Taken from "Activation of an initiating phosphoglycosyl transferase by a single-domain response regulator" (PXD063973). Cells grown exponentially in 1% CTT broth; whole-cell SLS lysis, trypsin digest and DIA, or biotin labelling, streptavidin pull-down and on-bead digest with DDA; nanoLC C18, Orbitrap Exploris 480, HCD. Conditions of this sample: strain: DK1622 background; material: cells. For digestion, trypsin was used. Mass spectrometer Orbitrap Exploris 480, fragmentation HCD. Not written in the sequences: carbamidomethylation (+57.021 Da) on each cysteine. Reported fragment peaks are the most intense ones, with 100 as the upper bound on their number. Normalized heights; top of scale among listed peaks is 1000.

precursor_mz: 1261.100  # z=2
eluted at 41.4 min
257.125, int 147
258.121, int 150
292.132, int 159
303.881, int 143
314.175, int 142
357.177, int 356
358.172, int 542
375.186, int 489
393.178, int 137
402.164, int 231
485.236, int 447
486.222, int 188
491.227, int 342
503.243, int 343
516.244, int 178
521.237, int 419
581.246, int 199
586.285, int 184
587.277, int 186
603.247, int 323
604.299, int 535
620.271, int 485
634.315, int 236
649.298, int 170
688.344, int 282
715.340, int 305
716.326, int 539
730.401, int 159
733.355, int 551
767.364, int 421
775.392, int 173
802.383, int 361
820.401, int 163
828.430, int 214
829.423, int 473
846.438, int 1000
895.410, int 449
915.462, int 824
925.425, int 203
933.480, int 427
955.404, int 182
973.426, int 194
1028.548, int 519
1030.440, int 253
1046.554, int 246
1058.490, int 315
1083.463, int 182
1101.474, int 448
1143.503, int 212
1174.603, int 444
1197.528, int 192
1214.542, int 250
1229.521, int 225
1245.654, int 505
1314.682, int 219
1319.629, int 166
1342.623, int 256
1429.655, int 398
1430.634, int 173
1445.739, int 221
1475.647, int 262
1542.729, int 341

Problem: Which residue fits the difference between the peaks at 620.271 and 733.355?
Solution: That is a gap of 113.084, so it matches leucine or isoleucine (L/I) (residue mass 113.084).

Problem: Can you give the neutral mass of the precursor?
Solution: 2520.185 Da, where the mass equals 2 times (m/z − 1.00728).

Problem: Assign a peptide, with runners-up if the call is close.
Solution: AFSNAELLSLQASMYQYTQQLD
ID confidence: confident, 99%

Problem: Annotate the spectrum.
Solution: 846.438 b8; 915.462 b9-H2O; 733.355 b7; 358.172 int TQQ; 716.326 b7-NH3; 604.299 y5; 1028.548 b10-H2O; 1245.654 b12; 375.186 y3; 620.271 b6; 829.423 b8-NH3; 895.410 y7; 485.236 y4-H2O; 1174.603 b11; 933.480 b9; 767.364 y6; 521.237 int QYTQ; 357.177 y3-H2O; 503.243 y4; 491.227 b5; 603.247 b6-NH3; 1058.490 y8; 715.340 b7-H2O; 1475.647 y12; 1046.554 b10; 402.164 int SNAE; 1314.682 b13-H2O; 828.430 b8-H2O; 486.222 y4-NH3; 587.277 y5-NH3; 586.285 y5-H2O; 292.132 int YQ; 257.125 int QQ; 314.175 int AEL; 393.178 int QYT